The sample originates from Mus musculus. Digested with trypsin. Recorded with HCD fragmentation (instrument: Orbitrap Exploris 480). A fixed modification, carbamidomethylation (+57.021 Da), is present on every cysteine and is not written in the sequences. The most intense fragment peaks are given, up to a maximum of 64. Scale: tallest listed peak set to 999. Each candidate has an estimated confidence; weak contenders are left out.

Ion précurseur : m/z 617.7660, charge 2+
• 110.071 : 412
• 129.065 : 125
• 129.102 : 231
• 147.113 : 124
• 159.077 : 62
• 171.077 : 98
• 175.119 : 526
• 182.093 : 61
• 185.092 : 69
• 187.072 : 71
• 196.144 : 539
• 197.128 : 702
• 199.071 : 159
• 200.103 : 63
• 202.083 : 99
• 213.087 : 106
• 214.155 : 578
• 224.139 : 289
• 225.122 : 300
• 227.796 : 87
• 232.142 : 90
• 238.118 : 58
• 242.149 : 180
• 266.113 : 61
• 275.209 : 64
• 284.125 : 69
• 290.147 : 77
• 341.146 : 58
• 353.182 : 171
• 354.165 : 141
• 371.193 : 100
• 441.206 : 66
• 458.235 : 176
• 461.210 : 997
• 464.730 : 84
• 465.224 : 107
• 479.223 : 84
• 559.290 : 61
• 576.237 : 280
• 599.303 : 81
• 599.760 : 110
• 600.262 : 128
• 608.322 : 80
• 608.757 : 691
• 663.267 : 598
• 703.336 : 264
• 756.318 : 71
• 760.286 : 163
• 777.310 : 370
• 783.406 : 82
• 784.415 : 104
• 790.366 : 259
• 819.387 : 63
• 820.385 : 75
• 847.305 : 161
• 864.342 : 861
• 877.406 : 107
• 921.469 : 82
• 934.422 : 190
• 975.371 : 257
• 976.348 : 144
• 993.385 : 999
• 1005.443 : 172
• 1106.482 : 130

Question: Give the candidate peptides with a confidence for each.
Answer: QLESNSDGNDR
Estimated probability: 0.99

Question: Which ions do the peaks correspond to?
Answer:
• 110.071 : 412 ?
• 129.065 : 125 ?
• 129.102 : 231 ?
• 147.113 : 124 ?
• 159.077 : 62 ?
• 171.077 : 98 ?
• 175.119 : 526 y1+
• 182.093 : 61 ?
• 185.092 : 69 ?
• 187.072 : 71 ?
• 196.144 : 539 ?
• 197.128 : 702 ?
• 199.071 : 159 ?
• 200.103 : 63 ?
• 202.083 : 99 internal SN
• 213.087 : 106 ?
• 214.155 : 578 a2+
• 224.139 : 289 b2-H2O+
• 225.122 : 300 b2-NH3+
• 227.796 : 87 ?
• 232.142 : 90 ?
• 238.118 : 58 ?
• 242.149 : 180 b2+
• 266.113 : 61 ?
• 275.209 : 64 ?
• 284.125 : 69 ?
• 290.147 : 77 y2+
• 341.146 : 58 ?
• 353.182 : 171 b3-H2O+
• 354.165 : 141 b3-NH3+
• 371.193 : 100 b3+
• 441.206 : 66 ?
• 458.235 : 176 ?
• 461.210 : 997 y4+
• 464.730 : 84 ?
• 465.224 : 107 ?
• 479.223 : 84 ?
• 559.290 : 61 ?
• 576.237 : 280 y5+
• 599.303 : 81 ?
• 599.760 : 110 ?
• 600.262 : 128 ?
• 608.322 : 80 ?
• 608.757 : 691 p-H2O++
• 663.267 : 598 y6+
• 703.336 : 264 ?
• 756.318 : 71 b7-H2O+
• 760.286 : 163 y7-NH3+
• 777.310 : 370 y7+
• 783.406 : 82 ?
• 784.415 : 104 ?
• 790.366 : 259 ?
• 819.387 : 63 ?
• 820.385 : 75 ?
• 847.305 : 161 ?
• 864.342 : 861 y8+
• 877.406 : 107 ?
• 921.469 : 82 ?
• 934.422 : 190 ?
• 975.371 : 257 y9-H2O+
• 976.348 : 144 ?
• 993.385 : 999 y9+
• 1005.443 : 172 ?
• 1106.482 : 130 ?